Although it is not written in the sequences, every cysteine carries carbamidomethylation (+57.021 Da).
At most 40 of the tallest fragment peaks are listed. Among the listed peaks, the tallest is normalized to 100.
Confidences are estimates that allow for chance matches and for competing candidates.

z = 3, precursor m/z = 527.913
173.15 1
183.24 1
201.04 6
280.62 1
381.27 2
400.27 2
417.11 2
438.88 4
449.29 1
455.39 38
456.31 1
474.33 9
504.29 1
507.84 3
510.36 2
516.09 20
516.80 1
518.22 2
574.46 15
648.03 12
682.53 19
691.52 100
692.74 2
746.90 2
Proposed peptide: AESFSIANSDGN(+0.98)GRR (85%); alternatively AESFSIAN(+0.98)SDGNGRR (15%)
Modified residues: deamidation on N12; Theoretical neutral mass: 1580.7179 Da; Explained intensity: 83%; Cleavages seen: 5 of 14; Protein's organism: Nephila pilipes; Neutral mass: 1580.717 Da
Matched peaks, assuming the first:
173.15 1 n/a
183.24 1 n/a
201.04 6 b2
280.62 1 n/a
381.27 2 n/a
400.27 2 n/a
417.11 2 b4-H2O
438.88 4 y8^2+
449.29 1 n/a
455.39 38 y13-H2O^3+
456.31 1 n/a
474.33 9 y9^2+
504.29 1 n/a
507.84 3 n/a
510.36 2 n/a
516.09 20 n/a
516.80 1 n/a
518.22 2 n/a
574.46 15 y11^2+
648.03 12 y12^2+
682.53 19 y13-H2O^2+
691.52 100 y13^2+
692.74 2 n/a
746.90 2 y14-H2O^2+

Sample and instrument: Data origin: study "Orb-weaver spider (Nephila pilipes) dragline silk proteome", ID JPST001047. Biological source: Nephila pilipes. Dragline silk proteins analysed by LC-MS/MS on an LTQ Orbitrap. Conditions of this sample: material: dragline silk. The proteins had been digested by trypsin. Mass spectrometer: LTQ Orbitrap. Fragments were measured at unit resolution, so match them within 0.5 m/z.